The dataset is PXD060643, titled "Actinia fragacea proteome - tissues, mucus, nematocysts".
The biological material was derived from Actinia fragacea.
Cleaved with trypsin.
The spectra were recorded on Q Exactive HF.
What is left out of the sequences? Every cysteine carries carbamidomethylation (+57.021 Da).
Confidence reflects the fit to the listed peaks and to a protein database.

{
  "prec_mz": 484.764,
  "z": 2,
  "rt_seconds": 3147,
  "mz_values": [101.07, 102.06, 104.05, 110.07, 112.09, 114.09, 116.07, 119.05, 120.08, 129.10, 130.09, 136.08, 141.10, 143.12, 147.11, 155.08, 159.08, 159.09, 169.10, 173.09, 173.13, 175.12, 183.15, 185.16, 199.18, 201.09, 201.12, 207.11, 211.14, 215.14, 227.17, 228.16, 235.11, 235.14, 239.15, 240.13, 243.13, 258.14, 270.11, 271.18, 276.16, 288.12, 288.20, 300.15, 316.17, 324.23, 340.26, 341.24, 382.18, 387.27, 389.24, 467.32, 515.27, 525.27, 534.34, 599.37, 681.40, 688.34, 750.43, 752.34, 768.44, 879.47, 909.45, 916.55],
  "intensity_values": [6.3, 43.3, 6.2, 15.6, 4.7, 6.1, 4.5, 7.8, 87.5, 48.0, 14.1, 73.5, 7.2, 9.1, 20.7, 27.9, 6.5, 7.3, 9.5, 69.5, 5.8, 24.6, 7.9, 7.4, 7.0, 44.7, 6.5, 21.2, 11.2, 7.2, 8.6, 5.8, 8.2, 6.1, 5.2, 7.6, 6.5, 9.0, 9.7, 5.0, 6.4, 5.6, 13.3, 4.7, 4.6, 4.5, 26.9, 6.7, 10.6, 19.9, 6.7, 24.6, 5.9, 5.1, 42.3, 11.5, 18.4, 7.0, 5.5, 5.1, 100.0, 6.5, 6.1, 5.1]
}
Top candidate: AESFFVLR
How sure: almost certain
Alternatives: none in contention
Mods: none; Cleavages seen: 6 of 7; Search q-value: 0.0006; Protein: Actin-related protein 2/3 complex subunit 4 (LOC116294577, A0A6P8HZG8); Measured neutral mass: 967.513 Da
Fragment matches: 175.12: y1; 288.20: y2; 387.27: y3; 534.34: y4; 681.40: y5; 768.44: y6; 201.09: b2; 288.12: b3; 271.18: y2-17; 750.43: y6-18; 879.47: y7-18; 270.11: b3-18; 173.09: a2; 207.11: int. SF-28; 235.11: int. SF; 382.18: int. SFF; 102.06: imm E; 112.09: imm R-17; 120.08: imm F